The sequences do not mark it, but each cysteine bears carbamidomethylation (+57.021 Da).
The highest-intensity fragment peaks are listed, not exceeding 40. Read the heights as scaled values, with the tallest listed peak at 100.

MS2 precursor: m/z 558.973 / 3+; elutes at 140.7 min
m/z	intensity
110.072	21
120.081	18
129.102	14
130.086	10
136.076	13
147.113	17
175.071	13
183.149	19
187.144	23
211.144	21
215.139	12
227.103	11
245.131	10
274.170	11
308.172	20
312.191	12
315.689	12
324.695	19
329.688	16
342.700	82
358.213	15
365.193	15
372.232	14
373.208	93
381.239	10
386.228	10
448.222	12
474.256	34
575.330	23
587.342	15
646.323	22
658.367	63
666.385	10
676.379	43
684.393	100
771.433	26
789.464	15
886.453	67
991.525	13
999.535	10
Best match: GLHGPLTLN(+0.98)SPLTPEK
Estimated confidence: 99%
PTMs: deamidation on N9
Molecular formula: C75H123N19O24
Precursor neutral mass: 1673.897 Da
Order not fixed by the main ion series: G1-H3, P5-L6, P14-E15
What each peak is: {"y1": 147.113, "y3": 373.208, "y4": 474.256, "y5": 587.342, "y6": 684.393, "y6 2+": 342.700, "y7": 771.433, "y8": 886.453, "y9": 999.535, "b3": 308.172, "b4": 365.193, "b6": 575.330, "b7": 676.379, "b8": 789.464, "b10": 991.525, "y1-H2O": 129.102, "y1-NH3": 130.086, "y6-H2O": 666.385, "b7-H2O": 658.367, "b7-H2O 2+": 329.688, "b8-H2O 2+": 386.228, "int. PL-CO": 183.149, "int. LT-CO": 187.144, "int. PL": 211.144, "int. LT": 215.139, "int. PE": 227.103, "int. PLT": 312.191, "imm H": 110.072}

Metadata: Species sampled: Homo sapiens. Proteins were digested with trypsin. These are HCD spectra.